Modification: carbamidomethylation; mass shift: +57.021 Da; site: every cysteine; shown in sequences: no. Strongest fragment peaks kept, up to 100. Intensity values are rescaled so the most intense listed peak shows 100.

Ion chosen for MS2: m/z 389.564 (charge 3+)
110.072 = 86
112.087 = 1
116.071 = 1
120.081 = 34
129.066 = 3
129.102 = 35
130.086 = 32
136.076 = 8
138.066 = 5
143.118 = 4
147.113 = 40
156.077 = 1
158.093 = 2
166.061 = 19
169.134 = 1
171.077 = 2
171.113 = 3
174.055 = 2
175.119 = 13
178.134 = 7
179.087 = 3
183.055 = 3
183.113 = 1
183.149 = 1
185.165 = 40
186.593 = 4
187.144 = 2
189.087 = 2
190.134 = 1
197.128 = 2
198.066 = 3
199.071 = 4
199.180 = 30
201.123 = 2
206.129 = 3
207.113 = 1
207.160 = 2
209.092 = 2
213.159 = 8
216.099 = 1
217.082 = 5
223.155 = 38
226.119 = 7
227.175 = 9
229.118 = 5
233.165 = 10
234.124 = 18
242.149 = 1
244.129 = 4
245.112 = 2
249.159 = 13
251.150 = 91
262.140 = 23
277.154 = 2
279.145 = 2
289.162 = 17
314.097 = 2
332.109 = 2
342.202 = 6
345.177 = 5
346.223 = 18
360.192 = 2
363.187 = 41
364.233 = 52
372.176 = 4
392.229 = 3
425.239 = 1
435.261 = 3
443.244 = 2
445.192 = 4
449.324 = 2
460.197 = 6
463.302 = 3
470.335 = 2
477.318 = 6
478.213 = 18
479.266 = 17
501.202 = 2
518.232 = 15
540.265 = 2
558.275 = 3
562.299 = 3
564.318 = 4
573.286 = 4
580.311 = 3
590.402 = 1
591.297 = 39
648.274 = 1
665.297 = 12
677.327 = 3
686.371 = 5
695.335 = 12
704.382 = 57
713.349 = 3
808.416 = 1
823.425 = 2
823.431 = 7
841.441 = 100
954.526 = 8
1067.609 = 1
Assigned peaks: 147.113 (y1 +K), 262.140 (y2 +D), 363.187 (y3 +T), 478.213 (y4 +D), 591.297 (y5 +L), 704.382 (y6 +L), 841.441 (y7 +H), 954.526 (y8 +L), 1067.609 (y9 +L), 213.159 (b2 +VL), 463.302 (b4 +LH), 129.102 (y1-H2O), 130.086 (y1-NH3), 244.129 (y2-H2O), 245.112 (y2-NH3), 345.177 (y3-H2O), 573.286 (y5-H2O), 686.371 (y6-H2O), 823.431 (y7-H2O), 185.165 (a2), 189.087 (internal DT-CO), 199.071 (internal DT-H2O), 199.180 (internal LL-CO), 201.123 (internal LD-CO), 217.082 (internal DT), 223.155 (internal LH-CO), 227.175 (internal LL), 229.118 (internal LD), 251.150 (internal LH), 314.097 (internal DTD-H2O), 332.109 (internal DTD), 342.202 (internal LLD), 364.233 (internal LLH), 445.192 (internal LDTD), 477.318 (internal LLHL), 110.072 (imm. H)
Peptide candidates:
#1 VLLHLLDTDK, firm
Modified residues: none | Share of listed intensity explained: 71% | Cleavages seen: 9 of 9 | Observed mass: 1165.670 Da | Stretches of unproven order: none

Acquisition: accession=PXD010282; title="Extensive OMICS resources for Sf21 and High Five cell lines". The study covers Spodoptera frugiperda and Trichoplusia ni. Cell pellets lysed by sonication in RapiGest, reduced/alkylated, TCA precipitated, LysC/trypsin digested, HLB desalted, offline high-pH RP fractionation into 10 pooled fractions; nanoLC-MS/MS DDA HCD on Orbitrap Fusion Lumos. Sample details: strain: Sf21; material: cells; extract: tryptic peptides, high pH reversed-phase prefractionated; method: MaxQuant Andromeda peak list, HCD FTMS. Digestion of the proteins employed trypsin. Fragment peaks have been charge-reduced to 1+ wherever their charge could be determined.